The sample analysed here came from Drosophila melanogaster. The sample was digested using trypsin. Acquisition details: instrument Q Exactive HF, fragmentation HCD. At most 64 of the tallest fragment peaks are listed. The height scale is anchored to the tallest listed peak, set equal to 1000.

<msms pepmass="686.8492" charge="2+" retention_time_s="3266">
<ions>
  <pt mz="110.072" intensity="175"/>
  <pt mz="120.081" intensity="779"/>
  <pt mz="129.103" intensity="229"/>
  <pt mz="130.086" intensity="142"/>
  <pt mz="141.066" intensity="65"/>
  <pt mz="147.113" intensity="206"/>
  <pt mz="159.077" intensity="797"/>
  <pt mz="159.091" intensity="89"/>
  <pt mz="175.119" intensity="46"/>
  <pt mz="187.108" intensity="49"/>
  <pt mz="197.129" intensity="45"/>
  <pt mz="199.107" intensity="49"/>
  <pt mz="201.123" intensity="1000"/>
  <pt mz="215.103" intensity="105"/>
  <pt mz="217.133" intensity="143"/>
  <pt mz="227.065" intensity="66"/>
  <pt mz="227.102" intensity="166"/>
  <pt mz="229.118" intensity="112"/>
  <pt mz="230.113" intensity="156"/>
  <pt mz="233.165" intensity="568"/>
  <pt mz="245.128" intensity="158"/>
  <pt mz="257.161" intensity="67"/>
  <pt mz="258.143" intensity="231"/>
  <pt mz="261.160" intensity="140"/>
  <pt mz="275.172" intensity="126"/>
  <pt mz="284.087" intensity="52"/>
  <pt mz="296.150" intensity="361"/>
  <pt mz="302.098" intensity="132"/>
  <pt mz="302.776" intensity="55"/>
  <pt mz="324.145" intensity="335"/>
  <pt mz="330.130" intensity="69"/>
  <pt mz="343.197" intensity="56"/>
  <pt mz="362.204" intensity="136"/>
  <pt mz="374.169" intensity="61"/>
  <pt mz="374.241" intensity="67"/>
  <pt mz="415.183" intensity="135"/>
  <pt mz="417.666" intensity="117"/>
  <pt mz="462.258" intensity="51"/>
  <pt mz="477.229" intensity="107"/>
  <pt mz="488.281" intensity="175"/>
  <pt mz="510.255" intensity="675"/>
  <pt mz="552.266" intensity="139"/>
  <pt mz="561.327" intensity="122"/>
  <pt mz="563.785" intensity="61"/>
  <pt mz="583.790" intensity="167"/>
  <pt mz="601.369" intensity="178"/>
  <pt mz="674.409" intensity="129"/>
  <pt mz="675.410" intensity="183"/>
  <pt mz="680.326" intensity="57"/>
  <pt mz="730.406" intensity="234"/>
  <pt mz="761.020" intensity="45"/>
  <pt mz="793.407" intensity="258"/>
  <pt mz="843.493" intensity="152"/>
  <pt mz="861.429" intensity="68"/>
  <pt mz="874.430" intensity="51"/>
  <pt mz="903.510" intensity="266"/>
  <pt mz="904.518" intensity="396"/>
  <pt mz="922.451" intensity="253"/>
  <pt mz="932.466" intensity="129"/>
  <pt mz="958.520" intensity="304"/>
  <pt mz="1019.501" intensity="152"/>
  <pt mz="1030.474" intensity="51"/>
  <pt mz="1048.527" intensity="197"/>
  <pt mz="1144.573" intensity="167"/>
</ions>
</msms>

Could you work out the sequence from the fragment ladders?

With m/z 686.8492 and charge 2+, the precursor has a neutral mass of 1371.684 Da.

y series read C-terminus first; origin at water plus a proton (19.018):
y1 147.113: +128.095 = K
y2 275.172: +128.059 = Q
y3 374.241: +99.069 = V
y4 488.281: +114.040 = N
y5 601.369: +113.088 = L/I
y6 730.406: +129.037 = E
y7 843.493: +113.087 = L/I
y8 958.520: +115.027 = D
y9 1144.573: +186.053 = E(+57.02)
The last y ion falls 228.12 short of MH+, which corresponds to a gap that could be D + L/I, or E + V

b series, read from the N-terminus, beginning at a proton (1.007):
b2 229.118: +228.111 = a gap that could be D + L/I, or E + V, or M + P
b3 415.183: +186.065 = E(+57.02)

These steps get as far as [228.111 Da]E[Carbamidomethyl]DLELNVQK, leaving the gaps open. Read L as L or I.

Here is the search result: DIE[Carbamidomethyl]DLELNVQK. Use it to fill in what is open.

- DI: calculated 228.111, observed 228.111
Calculated mass 1371.688 Da; observed 1371.684 Da.

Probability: 0.90
Ions assigned: 129.103 (y1-18) | 130.086 (y1-17) | 147.113 (y1) | 201.123 (a2) | 229.118 (b2) | 257.161 (y2-18) | 258.143 (y2-17) | 275.172 (y2) | 374.241 (y3) | 415.183 (b3) | 488.281 (y4) | 563.785 (y9-18(2+)) | 601.369 (y5) | 730.406 (y6) | 843.493 (y7) | 958.520 (y8) | 1144.573 (y9)